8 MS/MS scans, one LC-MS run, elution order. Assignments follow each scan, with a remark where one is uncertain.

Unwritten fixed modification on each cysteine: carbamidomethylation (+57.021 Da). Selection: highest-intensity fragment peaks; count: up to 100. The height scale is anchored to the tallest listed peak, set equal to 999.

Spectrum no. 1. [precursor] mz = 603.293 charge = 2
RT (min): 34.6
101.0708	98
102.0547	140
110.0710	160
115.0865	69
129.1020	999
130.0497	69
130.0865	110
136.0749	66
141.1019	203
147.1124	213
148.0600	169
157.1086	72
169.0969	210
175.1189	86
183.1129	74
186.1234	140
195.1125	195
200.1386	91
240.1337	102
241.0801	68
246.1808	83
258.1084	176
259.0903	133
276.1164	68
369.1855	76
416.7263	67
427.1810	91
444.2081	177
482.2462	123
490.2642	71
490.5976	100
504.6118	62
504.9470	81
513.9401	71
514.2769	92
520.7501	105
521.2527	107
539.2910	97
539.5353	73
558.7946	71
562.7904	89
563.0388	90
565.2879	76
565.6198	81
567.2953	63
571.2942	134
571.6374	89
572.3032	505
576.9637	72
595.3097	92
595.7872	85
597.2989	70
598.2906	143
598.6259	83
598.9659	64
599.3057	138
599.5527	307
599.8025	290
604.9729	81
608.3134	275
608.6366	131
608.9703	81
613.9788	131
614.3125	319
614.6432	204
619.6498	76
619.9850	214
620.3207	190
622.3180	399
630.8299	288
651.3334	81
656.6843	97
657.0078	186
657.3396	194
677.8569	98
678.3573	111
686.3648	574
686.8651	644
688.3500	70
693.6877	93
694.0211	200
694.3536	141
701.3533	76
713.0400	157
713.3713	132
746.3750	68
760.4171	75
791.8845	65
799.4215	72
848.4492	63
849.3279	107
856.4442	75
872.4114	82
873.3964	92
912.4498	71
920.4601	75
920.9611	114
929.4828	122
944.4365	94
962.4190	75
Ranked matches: unidentified

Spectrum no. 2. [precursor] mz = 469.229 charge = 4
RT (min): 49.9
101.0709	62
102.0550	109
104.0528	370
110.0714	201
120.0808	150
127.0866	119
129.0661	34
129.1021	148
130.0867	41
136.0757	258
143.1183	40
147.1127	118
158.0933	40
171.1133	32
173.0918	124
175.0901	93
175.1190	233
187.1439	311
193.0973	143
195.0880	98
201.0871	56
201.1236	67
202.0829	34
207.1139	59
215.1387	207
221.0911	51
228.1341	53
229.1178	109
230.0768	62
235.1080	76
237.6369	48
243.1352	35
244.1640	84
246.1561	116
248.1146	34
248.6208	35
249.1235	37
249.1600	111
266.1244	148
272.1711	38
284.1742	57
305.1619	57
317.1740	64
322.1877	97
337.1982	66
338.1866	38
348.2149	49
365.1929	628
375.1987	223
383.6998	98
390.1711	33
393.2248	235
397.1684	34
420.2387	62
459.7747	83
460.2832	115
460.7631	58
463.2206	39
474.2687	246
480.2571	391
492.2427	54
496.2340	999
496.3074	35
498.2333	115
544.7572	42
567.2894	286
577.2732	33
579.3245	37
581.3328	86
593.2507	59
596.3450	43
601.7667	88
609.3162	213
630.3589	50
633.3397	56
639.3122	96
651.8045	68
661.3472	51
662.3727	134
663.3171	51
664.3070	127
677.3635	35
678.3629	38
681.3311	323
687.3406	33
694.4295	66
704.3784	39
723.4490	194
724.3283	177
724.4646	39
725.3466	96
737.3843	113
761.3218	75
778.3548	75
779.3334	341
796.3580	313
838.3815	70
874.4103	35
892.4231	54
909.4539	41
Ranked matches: no peptide assigned
Part of the spectrum fits: HGAVMIDNSSAFR (3+, m/z 468.89): y1 175.1190, b2 195.0880, b3 266.1244, y2 322.1877, b4 365.1929, y3 393.2248, y4 480.2571, b5 496.2340, y5 567.2894, b6 609.3162, y6 681.3311, y7 796.3580

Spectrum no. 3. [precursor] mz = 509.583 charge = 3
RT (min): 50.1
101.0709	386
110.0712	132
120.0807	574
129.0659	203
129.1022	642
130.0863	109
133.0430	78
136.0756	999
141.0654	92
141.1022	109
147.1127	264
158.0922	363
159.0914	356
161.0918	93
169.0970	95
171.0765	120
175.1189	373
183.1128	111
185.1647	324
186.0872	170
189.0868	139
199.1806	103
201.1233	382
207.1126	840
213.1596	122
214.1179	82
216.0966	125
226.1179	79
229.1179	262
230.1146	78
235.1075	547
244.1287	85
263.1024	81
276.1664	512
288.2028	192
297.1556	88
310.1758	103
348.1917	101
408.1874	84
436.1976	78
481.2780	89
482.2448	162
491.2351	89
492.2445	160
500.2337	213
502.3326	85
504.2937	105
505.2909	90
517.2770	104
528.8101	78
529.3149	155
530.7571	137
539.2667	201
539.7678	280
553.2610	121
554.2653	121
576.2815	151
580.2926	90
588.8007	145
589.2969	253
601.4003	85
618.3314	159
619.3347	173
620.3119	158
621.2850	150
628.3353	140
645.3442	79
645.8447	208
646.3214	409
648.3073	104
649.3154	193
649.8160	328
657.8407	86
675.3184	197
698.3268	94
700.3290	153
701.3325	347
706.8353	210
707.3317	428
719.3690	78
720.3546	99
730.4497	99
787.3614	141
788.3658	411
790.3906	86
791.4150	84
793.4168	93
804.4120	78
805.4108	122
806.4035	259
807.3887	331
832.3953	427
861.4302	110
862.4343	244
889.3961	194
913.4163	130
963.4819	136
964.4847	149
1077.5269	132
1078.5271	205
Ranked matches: no confident match
Part of the spectrum fits: AYLVNTGWNGSGKR (3+, m/z 508.26): y1 175.1189, b2 235.1075, b3 348.1917, y6 618.3314, b7 719.3690, y7 804.4120, y8 861.4302

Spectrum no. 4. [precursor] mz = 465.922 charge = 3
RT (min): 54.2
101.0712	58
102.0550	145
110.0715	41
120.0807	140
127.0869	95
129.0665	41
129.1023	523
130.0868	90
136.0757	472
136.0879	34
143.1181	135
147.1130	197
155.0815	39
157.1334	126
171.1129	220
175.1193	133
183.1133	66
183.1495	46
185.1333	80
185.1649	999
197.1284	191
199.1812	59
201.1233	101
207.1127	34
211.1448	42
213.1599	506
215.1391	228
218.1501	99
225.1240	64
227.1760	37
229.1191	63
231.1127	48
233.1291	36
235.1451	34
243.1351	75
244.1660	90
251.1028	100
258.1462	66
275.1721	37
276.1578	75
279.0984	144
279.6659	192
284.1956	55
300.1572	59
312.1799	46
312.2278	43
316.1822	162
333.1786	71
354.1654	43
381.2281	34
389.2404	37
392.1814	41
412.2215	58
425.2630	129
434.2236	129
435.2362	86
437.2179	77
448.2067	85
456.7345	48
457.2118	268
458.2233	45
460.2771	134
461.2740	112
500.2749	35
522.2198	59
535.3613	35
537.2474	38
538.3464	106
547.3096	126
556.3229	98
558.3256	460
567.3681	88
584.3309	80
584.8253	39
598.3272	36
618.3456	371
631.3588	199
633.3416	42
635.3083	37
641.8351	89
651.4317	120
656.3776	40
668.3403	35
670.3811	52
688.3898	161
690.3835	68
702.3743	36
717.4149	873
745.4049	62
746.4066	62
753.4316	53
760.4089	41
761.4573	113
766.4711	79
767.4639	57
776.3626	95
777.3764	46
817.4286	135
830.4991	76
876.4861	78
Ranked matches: unassigned
Part of the spectrum fits: VIVAITDAK (2+, m/z 465.29): y1 147.1130, b2 213.1599, y2 218.1501, b3 312.2278, y3 333.1786, y4 434.2236, y5 547.3096, y6 618.3456, y7 717.4149, y8 830.4991

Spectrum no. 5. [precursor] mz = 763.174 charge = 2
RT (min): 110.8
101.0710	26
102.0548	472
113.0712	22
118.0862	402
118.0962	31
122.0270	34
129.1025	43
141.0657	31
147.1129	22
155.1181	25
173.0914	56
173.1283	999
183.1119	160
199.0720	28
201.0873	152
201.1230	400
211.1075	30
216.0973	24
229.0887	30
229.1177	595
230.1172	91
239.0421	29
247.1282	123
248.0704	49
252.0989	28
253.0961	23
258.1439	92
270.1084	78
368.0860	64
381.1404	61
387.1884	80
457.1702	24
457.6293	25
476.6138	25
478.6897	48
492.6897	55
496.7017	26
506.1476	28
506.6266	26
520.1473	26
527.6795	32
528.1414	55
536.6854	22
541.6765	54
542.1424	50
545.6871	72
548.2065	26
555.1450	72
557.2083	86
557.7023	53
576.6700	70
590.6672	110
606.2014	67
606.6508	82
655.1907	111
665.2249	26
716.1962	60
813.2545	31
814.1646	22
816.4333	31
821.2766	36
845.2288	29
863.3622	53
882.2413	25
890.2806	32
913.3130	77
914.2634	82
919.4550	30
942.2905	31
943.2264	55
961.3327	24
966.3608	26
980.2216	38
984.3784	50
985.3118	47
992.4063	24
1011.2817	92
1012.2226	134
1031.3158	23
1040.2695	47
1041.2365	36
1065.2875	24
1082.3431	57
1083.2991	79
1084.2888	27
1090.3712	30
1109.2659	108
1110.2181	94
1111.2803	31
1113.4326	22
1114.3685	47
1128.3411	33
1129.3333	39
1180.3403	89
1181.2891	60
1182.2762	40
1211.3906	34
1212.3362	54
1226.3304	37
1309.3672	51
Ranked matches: not identified

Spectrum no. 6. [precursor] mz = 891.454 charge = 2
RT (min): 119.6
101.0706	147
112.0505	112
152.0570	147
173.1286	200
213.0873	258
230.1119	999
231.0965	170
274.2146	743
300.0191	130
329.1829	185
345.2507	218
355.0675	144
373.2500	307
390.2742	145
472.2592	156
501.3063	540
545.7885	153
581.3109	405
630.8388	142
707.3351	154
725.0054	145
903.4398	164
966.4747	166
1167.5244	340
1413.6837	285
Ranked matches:
- QTGVNEVIYYNLPSGK - 0.30
- none of these - 0.70
Assigned peaks:
a1	101.0706
b2-NH3	213.0873
b2	230.1119
y5	501.3063

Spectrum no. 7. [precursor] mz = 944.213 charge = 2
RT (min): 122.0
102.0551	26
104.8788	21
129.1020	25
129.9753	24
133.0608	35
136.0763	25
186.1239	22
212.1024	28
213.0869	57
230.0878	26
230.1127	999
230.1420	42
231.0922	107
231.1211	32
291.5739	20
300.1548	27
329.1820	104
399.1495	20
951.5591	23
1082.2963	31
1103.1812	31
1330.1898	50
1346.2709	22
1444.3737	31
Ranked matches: no reliable match

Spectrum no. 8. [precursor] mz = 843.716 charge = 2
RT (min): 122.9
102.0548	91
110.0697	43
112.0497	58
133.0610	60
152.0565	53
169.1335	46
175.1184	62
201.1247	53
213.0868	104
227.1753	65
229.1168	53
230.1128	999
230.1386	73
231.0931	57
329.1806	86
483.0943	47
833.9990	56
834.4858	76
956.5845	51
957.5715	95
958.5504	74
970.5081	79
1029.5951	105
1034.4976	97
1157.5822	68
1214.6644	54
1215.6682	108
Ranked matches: no reliable match

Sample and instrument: enzyme=trypsin. Fragmentation was carried out by HCD, with Orbitrap Exploris 480 as the instrument.